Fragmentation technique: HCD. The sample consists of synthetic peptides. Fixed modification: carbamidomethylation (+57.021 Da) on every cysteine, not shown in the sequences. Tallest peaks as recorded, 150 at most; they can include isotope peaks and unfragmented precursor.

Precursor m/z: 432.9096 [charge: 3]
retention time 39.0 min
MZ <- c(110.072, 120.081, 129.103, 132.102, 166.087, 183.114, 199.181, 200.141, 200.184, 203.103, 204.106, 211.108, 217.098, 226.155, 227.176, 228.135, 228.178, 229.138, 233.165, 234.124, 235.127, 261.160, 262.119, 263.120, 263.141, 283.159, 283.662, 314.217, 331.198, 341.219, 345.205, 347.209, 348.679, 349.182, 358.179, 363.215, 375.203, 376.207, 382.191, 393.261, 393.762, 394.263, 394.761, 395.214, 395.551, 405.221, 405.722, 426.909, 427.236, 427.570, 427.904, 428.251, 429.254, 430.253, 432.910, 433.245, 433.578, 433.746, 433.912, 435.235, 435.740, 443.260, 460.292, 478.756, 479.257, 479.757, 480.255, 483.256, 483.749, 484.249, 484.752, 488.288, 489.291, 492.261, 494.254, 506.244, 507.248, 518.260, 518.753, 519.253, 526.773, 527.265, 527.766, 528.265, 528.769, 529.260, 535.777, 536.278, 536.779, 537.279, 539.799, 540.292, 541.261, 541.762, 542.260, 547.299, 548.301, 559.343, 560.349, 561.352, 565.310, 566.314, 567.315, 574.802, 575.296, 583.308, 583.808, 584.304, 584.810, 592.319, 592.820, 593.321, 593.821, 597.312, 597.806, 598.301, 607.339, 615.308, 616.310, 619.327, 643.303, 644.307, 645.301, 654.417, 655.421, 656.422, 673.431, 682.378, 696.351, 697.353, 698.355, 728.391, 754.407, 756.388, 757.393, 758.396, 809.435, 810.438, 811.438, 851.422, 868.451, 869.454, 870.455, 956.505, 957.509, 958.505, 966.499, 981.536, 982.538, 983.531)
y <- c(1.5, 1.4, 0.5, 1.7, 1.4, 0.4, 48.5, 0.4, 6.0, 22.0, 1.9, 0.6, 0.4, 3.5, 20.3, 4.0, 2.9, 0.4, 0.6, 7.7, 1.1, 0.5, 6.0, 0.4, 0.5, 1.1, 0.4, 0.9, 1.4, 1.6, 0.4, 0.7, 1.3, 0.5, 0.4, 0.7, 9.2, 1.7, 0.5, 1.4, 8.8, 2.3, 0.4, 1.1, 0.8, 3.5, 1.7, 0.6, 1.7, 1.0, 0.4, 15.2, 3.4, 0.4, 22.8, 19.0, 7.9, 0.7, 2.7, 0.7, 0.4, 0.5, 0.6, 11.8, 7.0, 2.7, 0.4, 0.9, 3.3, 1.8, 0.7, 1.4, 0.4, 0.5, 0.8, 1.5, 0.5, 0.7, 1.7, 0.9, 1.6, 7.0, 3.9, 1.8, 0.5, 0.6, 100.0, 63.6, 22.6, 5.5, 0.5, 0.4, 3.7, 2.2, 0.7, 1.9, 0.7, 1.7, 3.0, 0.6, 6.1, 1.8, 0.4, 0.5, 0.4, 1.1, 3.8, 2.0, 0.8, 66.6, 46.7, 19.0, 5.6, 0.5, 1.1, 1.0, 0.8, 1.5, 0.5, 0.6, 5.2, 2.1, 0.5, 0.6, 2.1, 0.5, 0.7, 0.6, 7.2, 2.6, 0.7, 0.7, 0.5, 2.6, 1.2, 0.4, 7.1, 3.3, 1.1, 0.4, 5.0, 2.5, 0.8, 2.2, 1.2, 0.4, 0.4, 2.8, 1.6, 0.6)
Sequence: ILNFLMHPKPS [confident]
Mods: none
Formula: C61H97N15O14S
Theoretical neutral mass: 1295.7060 Da
Error: +0.7 ppm
Matched intensity: 88%
Bond coverage: 9 of 10
Assignments: 535.777 -> y9^2, 592.319 -> y10^2, 536.278 -> y9^2 iso1, 199.181 -> a2, 592.820 -> y10^2 iso1, 432.910 -> parent^3, 536.779 -> y9^2 iso2, 203.103 -> y2, 227.176 -> b2, 433.245 -> parent^3 iso1, 593.321 -> y10^2 iso2, 428.251 -> y4, 478.756 -> y8^2, 375.203 -> int. LNF, 433.578 -> parent^3 iso2, 234.124 -> int. NF-CO, 696.351 -> y6, 809.435 -> y7, 479.257 -> y8^2 iso1, 527.265 -> y9-NH3^2, 565.310 -> y5, 262.119 -> int. NF, 200.184 -> a2 iso1, 593.821 -> y10^2 iso3, 537.279 -> y9^2 iso3, 228.135 -> int. LN, 527.766 -> y9-NH3^2 iso1, 583.808 -> y10-NH3^2, 405.221 -> y7^2, 226.155 -> int. PK, 429.254 -> y4 iso1, 810.438 -> y7 iso1, 228.178 -> b2 iso1, 479.757 -> y8^2 iso2, 433.912 -> parent^3 iso3, 697.353 -> y6 iso1, 956.505 -> y8, 584.304 -> y10-NH3^2 iso1, 204.106 -> y2 iso1, 547.299 -> y5-H2O, 566.314 -> y5 iso1, 528.265 -> y9-NH3^2 iso2, 405.722 -> y7^2 iso1, 427.236 -> parent-NH3^3, 376.207 -> int. LNF iso1, 341.219 -> b3, 526.773 -> y9-H2O^2, 110.072 -> imm(H), 506.244 -> int. NFLM, 488.288 -> b4, 331.198 -> y3, 120.081 -> imm(F), 348.679 -> y6^2, 957.509 -> y8 iso1, 395.214 -> y10^3, 583.308 -> y10-H2O^2, 811.438 -> y7 iso2, 283.159 -> y5^2, 235.127 -> int. NF-CO iso1, 427.570 -> parent-NH3^3 iso1, 494.254 -> int. MHPK, 584.810 -> y10-NH3^2 iso2, 395.551 -> y10^3 iso1, 435.235 -> b7^2, 548.301 -> y5-H2O iso1, 698.355 -> y6 iso2, 363.215 -> int. HPK, 460.292 -> a4, 426.909 -> parent-H2O^3, 233.165 -> int. FL-CO, 529.260 -> int. FLMH, 261.160 -> int. FL, 507.248 -> int. NFLM iso1, 382.191 -> int. LMH, 349.182 -> y6^2 iso1, 528.769 -> y9-NH3^2 iso3, 427.904 -> parent-NH3^3 iso2, 229.138 -> int. LN iso1, 283.662 -> y5^2 iso1, 200.141 -> int. LN-CO, 263.120 -> int. NF iso1, 489.291 -> b4 iso1, 435.740 -> b7^2 iso1, 958.505 -> y8 iso2, 480.255 -> y8^2 iso3, 567.315 -> y5 iso2